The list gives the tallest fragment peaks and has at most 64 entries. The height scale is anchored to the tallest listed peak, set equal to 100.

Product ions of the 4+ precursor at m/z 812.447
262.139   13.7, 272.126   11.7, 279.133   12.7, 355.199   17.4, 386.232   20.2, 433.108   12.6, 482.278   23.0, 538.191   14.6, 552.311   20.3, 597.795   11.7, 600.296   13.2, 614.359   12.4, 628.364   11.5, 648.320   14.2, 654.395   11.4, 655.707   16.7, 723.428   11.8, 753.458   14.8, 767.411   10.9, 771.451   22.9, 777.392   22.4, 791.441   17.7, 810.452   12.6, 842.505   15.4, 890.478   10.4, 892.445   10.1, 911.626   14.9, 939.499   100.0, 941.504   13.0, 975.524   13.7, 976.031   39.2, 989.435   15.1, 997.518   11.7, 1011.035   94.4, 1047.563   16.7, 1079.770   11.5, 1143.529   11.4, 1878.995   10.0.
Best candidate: TITALSLAALAEAAAPYGIESFDSVLKPLWK
Confidence: low, 60%
Competing matches: something unlisted - low, 40%
Explained peaks:
- internal-AEA, 272.126
- y5-NH3, 654.395
- b8-H2O, 753.458
- b8, 771.451
- b9, 842.505
- y17++, 975.524
- y18++, 1011.035
- y16, 1878.995

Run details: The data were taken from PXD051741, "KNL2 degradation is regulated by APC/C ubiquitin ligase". The sample derives from Arabidopsis thaliana. Experimental condition: extract: IgG bead affinity purification, in-gel tryptic digest. Proteolytic enzyme: trypsin. Data acquired on maXis.